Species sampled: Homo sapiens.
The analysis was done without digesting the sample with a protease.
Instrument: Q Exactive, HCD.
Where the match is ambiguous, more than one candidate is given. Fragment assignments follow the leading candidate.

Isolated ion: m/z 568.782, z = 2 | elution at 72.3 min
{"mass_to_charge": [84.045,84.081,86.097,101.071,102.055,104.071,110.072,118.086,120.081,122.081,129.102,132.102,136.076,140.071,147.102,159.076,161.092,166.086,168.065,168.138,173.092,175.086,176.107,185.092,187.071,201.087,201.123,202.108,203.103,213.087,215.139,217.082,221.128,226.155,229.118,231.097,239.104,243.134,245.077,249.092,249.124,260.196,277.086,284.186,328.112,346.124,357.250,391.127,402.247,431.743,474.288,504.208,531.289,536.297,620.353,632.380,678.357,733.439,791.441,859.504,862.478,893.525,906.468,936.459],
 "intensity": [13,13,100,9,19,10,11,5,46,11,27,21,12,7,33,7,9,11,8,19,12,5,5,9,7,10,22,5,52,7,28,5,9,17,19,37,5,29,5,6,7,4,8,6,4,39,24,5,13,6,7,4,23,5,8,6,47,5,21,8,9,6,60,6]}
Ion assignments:
- 132.102: y1
- 402.247: y3
- 531.289: y4
- 678.357: y5
- 791.441: y6
- 906.468: y7
- 231.097: b2
- 346.124: b3
- 213.087: b2-H2O
- 328.112: b3-H2O
- 203.103: a2
- 201.123: int(DL-CO)
- 217.082: int(ED-CO)
- 229.118: int(DL)
- 245.077: int(ED)
- 84.045: imm. E-H2O
- 86.097: imm. L/I
- 102.055: imm. E
- 120.081: imm. F
Best hit: TEDLFENRL (confident)
Mods: none | Calculated monoisotopic mass: 1135.5510 Da | Cleavages seen: 6 of 8 | Protein: La-related protein 4B (LARP4B, Q92615) | Residues: 546-554 | Taxon: Homo sapiens | Residues whose order the peaks leave open: T1-E2, N7-R8